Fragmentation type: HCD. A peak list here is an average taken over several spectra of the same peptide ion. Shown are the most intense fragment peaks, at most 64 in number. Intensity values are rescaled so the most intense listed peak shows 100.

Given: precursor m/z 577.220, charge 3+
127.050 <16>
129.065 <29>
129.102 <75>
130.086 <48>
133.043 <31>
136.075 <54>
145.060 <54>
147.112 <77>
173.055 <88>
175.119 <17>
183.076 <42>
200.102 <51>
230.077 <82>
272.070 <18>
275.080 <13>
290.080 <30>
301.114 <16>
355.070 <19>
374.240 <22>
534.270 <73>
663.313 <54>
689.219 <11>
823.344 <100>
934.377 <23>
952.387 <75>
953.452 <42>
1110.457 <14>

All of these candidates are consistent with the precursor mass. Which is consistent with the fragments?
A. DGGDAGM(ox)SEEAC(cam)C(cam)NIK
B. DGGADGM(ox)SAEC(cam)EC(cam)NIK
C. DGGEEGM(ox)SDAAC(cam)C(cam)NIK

Chosen: B (DGGADGM(ox)SAEC(cam)EC(cam)NIK).

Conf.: near certain
Labelled peaks: internal GA (129.065), y(1)-18 (129.102), y(1)-17 (130.086), imm C(cam) (133.043), a(2) (145.060), y(1) (147.112), b(2) (173.055), b(3) (230.077), internal EC(cam)-18 (272.070), internal C(cam)N (275.080), internal EC(cam) (290.080), b(4) (301.114), y(3) (374.240), y(4) (534.270), y(5) (663.313), b(8)-18 (689.219), y(6) (823.344), y(7)-18 (934.377), y(7) (952.387), y(9) (1110.457)